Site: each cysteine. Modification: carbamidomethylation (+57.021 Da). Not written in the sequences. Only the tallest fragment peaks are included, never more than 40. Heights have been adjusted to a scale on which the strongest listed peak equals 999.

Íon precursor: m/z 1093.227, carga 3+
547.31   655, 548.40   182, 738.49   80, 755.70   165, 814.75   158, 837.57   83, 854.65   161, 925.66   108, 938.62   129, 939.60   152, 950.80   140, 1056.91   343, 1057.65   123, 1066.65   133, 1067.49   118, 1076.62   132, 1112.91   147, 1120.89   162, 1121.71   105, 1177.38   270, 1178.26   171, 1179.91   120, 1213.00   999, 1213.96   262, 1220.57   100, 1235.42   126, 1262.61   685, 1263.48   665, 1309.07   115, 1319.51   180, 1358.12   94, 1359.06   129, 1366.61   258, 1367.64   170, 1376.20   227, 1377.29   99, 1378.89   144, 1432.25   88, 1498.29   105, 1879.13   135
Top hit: no confident match

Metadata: This sample is of Trypanosoma brucei brucei TREU927 origin. Sample conditions: strain: TREU927; material: affinity-purified mitoribosomal small subunit assembly intermediate. Digestion protease: trypsin. Measurements were performed with LTQ Orbitrap Elite as the instrument. Fragment masses are of low resolution, good to about 0.5 m/z.